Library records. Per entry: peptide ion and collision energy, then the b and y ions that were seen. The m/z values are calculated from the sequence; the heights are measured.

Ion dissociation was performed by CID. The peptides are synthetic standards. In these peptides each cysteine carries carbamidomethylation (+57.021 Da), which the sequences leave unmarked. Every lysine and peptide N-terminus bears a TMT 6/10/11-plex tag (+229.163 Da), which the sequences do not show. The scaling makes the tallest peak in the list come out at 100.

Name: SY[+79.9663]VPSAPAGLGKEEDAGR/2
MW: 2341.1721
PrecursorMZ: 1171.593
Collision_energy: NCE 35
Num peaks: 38
418.204 5 y4
547.247 8 y5
560.232 8 b2
630.841 2 y10^2+
659.300 50 b3
676.290 8 y6
714.886 2 y12^2+
756.353 3 b4
793.920 1 y14^2+
833.952 20 b12^2+
842.447 13 y15^2+
843.385 5 b5
891.981 4 y16^2+
898.473 2 b13^2+
914.422 14 b6
962.995 1 b14^2+
1011.475 3 b7
1013.496 4 y17^2+
1020.508 7 b15^2+
1033.548 6 y7
1056.027 3 b16^2+
1082.512 16 b8
1084.537 6 b17^2+
1090.569 28 y8
1139.534 27 b9
1203.653 8 y9
1252.618 12 b10
1260.675 22 y10
1309.639 3 b11
1331.712 5 y11
1428.764 100 y12
1499.802 26 y13
1586.834 6 y14
1666.897 33 b12
1683.886 75 y15
1782.955 7 y16
1795.940 6 b13
1924.982 8 b14

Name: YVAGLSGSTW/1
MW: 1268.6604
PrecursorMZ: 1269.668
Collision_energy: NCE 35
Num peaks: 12
393.234 25 b1
492.302 48 b2
537.230 1 y5
563.339 56 b3
620.361 75 b4
707.336 3 y7
733.445 100 b5
778.373 5 y8
820.477 72 b6
877.441 47 y9
964.530 99 b8
1065.578 84 b9

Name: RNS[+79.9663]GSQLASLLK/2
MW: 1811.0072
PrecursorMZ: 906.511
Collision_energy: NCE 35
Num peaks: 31
376.276 86 y1
386.271 12 b1
489.360 58 y2
500.314 10 b2
501.331 3 y7^2+
526.758 1 b7^2+
544.847 5 y8^2+
562.277 7 b8^2+
573.358 11 y9^2+
602.444 30 y3
605.793 6 b9^2+
656.857 4 y10^2+
662.335 8 b10^2+
667.313 7 b3
689.476 57 y4
713.879 19 y11^2+
718.877 100 b11^2+
724.334 4 b4
760.513 36 y5
873.597 80 y6
939.425 8 b6
1001.656 15 y7
1052.509 16 b7
1088.688 12 y8
1123.546 31 b8
1145.709 87 y9
1210.578 5 b9
1312.708 4 y10
1323.662 12 b10
1426.750 8 y11
1436.746 51 b11

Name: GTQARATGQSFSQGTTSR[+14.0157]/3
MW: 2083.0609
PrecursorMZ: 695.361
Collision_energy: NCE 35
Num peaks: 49
239.635 2 y4^2+
276.167 3 y2
287.192 8 b1
372.222 18 b5^2+
375.691 3 y7^2+
377.214 7 y3
388.239 6 b2
407.740 1 b6^2+
449.225 9 y8^2+
458.264 9 b7^2+
478.262 12 y4
486.775 8 b8^2+
492.741 3 y9^2+
516.298 24 b3
535.283 38 y5
550.804 34 b9^2+
556.770 5 y10^2+
585.281 25 y11^2+
587.335 18 b4
594.320 36 b10^2+
635.805 5 y12^2+
663.342 100 y6
667.854 69 b11^2+
671.323 29 y13^2+
711.370 36 b12^2+
743.436 4 b5
749.374 3 y14^2+
750.374 55 y7
775.400 51 b13^2+
784.892 13 y15^2+
803.910 48 b14^2+
814.473 7 b6
848.922 15 y16^2+
854.434 46 b15^2+
897.442 42 y8
899.446 39 y17^2+
904.958 24 b16^2+
915.521 2 b7
948.474 52 b17^2+
972.542 4 b8
984.474 34 y9
1100.601 5 b9
1112.533 7 y10
1169.555 14 y11
1187.633 3 b10
1270.602 9 y12
1334.701 4 b11
1341.639 10 y13
1421.733 1 b12

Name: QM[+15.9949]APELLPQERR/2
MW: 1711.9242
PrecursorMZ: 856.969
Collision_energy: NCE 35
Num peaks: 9
331.220 33 y2
769.914 33 b11^2+
798.458 17 y6
802.397 100 b5
911.542 17 y7
1028.565 33 b7
1137.637 17 y9
1382.719 33 b10
1538.820 67 b11